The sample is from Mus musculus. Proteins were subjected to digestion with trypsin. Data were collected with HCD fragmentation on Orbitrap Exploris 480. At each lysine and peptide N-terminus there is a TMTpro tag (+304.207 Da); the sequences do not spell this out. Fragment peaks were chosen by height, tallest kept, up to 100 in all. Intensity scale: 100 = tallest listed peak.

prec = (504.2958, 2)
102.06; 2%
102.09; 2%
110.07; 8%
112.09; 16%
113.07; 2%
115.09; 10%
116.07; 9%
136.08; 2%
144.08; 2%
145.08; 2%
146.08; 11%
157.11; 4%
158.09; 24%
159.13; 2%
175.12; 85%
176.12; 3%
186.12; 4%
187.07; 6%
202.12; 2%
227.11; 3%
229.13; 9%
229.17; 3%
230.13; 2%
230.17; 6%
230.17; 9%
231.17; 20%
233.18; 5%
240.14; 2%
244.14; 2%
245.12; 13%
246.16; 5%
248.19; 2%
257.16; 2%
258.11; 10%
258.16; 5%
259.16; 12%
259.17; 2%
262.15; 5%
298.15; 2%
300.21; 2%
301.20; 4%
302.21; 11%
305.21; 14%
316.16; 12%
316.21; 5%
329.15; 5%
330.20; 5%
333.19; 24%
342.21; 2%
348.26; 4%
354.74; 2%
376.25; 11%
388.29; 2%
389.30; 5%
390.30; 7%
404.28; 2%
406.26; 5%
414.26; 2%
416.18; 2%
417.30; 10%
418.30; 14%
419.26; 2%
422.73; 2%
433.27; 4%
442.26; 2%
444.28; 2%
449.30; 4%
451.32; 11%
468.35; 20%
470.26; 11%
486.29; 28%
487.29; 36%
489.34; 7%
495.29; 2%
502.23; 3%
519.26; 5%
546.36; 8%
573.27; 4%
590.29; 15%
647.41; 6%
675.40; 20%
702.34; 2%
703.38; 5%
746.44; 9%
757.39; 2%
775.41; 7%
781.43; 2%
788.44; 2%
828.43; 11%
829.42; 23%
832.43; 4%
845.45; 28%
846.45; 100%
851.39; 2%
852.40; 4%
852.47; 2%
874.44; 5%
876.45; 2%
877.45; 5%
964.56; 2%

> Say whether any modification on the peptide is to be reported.
No modification to report.

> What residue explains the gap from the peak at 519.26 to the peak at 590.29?
The step is 71.03; alanine (A) has residue mass 71.04 and matches it.

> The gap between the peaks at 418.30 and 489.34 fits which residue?
Gap: 71.04 | Match: alanine (A) | Residue mass: 71.04

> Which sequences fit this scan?
IAGEASR (0.99)

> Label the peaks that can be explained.
102.06 imm(E), 112.09 imm(R-NH3), 157.11 y(1)-H2O, 158.09 y(1)-NH3, 175.12 y(1), 244.14 y(2)-H2O, 245.12 y(2)-NH3, 258.11 internal AGE, 262.15 y(2), 305.21 intact tag, 316.16 y(3)-NH3, 329.15 internal AGEA, 333.19 y(3), 390.30 a(1), 418.30 b(1), 489.34 b(2), 495.29 parent-H2O++, 502.23 y(5)-NH3, 519.26 y(5), 546.36 b(3), 573.27 y(6)-NH3, 590.29 y(6), 647.41 a(4), 675.40 b(4), 746.44 b(5)

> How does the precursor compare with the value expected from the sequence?
theoretical_mz=504.2939; error=+3.8 ppm.

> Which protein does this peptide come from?
Histone H2B type 1-C/E/G (H2bc4, Q6ZWY9), residues 74 to 80 (shared; other genes: 3).

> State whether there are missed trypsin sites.
The peptide contains none.